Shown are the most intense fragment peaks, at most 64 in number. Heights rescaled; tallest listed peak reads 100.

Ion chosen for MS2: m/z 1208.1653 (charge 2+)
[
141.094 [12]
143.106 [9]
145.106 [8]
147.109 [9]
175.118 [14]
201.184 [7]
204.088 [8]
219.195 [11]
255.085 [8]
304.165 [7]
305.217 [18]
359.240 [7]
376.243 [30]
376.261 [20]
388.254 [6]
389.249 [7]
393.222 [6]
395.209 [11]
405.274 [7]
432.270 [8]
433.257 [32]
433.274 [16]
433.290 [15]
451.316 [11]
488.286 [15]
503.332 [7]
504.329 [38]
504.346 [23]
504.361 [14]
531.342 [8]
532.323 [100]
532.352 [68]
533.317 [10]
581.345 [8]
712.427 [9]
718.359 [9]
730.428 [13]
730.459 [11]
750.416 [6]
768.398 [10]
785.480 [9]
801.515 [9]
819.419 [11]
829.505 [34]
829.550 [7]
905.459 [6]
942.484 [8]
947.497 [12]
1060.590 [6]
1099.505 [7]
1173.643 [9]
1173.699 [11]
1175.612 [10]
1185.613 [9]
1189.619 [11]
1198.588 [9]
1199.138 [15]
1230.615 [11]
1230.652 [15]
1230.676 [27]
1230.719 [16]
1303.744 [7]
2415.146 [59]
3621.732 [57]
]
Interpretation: [iTRAQ8plex]-AGVPTVPGSDGLLQTTEEAIR
Match confidence: 0.99
Also possible: none close
Error: +8.3 ppm; Explained intensity: 27%; Bonds covered: 13 of 20; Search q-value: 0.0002; Precursor neutral mass: 2414.316 Da; Residues the ladder does not order: P4-T5, P7-D10, T16-E17, A19-I20
Ion assignments:
* 175.12 = y1
* 359.24 = y3
* 488.29 = y4
* 718.36 = y6
* 819.42 = y7
* 947.50 = y8
* 1173.64 = y10
* 1230.68 = y11
* 942.48 = y18²⁺
* 376.24 = b1
* 433.27 = b2
* 730.43 = b5
* 829.51 = b6
* 712.43 = b5-H2O
* 405.27 = a2
* 504.35 = a3
* 801.52 = a6
* 1199.14 = p-H2O²⁺

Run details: Derived from Arachis hypogaea. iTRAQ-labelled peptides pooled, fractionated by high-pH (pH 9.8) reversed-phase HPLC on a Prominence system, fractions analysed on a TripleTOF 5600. Sample conditions: run type: fraction series; material: shell; extract: high-pH reversed-phase peptide fraction; itraq channels: mixed treatment conditions. The peptides come from proteins digested with trypsin. Data were collected on TripleTOF 5600.